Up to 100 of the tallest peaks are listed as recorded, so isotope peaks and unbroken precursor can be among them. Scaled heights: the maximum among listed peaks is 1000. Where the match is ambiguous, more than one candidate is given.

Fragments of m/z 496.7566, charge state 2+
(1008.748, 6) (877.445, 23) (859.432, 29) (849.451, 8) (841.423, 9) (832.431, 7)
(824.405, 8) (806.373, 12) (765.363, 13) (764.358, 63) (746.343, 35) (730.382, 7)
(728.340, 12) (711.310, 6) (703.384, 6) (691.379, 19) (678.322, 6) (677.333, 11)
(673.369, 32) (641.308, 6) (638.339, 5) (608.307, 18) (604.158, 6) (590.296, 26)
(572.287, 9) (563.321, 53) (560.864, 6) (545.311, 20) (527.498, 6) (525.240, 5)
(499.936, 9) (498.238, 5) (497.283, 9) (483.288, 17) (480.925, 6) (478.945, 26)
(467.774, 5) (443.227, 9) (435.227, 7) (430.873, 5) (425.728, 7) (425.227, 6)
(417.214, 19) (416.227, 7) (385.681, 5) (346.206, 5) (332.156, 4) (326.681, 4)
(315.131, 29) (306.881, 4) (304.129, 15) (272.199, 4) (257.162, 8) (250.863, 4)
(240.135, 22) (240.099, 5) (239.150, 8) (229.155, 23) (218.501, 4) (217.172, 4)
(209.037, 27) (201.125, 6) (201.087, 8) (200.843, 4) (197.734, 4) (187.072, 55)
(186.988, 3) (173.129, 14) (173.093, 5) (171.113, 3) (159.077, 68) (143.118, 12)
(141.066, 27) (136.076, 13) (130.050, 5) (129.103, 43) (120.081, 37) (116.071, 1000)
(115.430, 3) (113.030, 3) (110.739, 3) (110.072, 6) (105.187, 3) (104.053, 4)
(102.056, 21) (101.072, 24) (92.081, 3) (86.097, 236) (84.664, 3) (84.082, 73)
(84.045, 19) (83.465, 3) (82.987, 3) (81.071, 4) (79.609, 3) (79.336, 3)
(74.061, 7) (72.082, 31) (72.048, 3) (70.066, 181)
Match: GEQKFSSLP - 0.99
Monoisotopic mass: 991.4975 Da | Backbone bonds with an ion: 7 of 8 | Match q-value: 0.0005 | Taxon: Homo sapiens
Assigned peaks: 70.066 (P immonium), 84.045 (E-H2O immonium), 84.082 (K-NH3 immonium), 86.097 (L/I immonium), 101.072 (Q immonium), 102.056 (E immonium), 116.071 (y1), 120.081 (F immonium), 159.077 (a2), 173.129 (int(SL-CO)), 187.072 (b2), 201.125 (int(SL)), 229.155 (y2), 257.162 (int(QK)), 315.131 (b3), 435.227 (int(FSSL)), 443.227 (b4), 572.287 (b5-H2O), 590.296 (b5), 677.333 (b6), 746.343 (b7-H2O), 764.358 (b7), 765.363 (b7+i), 849.451 (a8), 859.432 (b8-H2O), 877.445 (b8)

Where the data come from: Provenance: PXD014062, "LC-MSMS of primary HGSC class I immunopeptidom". The origin of the sample is Homo sapiens. Survey of the MHC class I immunopeptidome of primary high-grade serous ovarian cancer tumors to find tumor-specific antigens, including those from non-exonic and aberrantly expressed sequences. Each tumor was analysed separately, with some tumors injected twice; there are no treatment or control groups. Experimental condition: material: ovarian tumor tissue; clinical group: high-grade serous ovarian carcinoma; extract: MHC class I immunoprecipitated peptides (W6/32). Take into account that no protease digestion was applied to these peptides. Instrument: Q Exactive HF.